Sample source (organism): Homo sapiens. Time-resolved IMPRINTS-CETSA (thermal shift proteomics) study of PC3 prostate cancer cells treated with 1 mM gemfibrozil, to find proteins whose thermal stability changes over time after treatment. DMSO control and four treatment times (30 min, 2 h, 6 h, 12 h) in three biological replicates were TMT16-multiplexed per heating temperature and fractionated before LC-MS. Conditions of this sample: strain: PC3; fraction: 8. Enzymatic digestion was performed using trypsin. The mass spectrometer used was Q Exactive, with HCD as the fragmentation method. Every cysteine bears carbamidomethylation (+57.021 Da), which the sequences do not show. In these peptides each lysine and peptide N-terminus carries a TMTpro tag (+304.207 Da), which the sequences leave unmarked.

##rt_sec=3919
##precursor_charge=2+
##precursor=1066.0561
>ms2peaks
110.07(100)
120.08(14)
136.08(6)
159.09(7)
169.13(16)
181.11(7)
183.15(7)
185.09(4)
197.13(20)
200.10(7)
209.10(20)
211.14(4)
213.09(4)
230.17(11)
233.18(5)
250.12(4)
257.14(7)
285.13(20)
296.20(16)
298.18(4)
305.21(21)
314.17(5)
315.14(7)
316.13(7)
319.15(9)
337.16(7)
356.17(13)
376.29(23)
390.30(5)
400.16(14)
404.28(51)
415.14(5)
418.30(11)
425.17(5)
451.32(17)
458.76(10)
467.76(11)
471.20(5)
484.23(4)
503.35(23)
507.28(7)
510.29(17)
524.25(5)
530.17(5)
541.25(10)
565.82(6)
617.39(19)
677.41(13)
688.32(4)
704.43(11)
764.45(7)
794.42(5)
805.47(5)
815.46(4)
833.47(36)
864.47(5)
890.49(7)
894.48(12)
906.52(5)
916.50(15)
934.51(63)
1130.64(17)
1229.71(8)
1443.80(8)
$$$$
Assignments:
immonium H	110.07
immonium F	120.08
immonium W	159.09
internal-PV-CO	169.13
internal-HA-CO	181.11
internal-PV	197.13
internal-AQ	200.10
internal-HA	209.10
internal-FH-CO	257.14
internal-FH	285.13
internal-PVV	296.20
internal-TPV	298.18
intact tag	305.21
internal-VVD	314.17
y2-H2O	315.14
y2-NH3	316.13
internal-HAQ	337.16
internal-FHA	356.17
a1	376.29
internal-DFH	400.16
b1	404.28
internal-DFHA	471.20
internal-FHAQ	484.23
b2	503.35
internal-PVVVD	510.29
y4	541.25
b3	617.39
y5	688.32
b4	704.43
a5	805.47
b5-H2O	815.46
b5	833.47
b13++	864.47
a6	906.52
b6-H2O	916.50
b6	934.51
b8	1130.64
b9	1229.71
b11	1443.80
Top candidate: VVNSETPVVVDFHAQW
Est. probability: 0.99
Also possible: none found
Modifications: only the fixed ones | Monoisotopic mass: 2130.1070 Da | Precursor error: -4.4 ppm | Cleavages seen: 11 of 15 | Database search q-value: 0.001 | Taxon: Homo sapiens | Neutral mass: 2130.098 Da | Order not fixed by the main ion series: P7-V8, V10-D11, A14-W16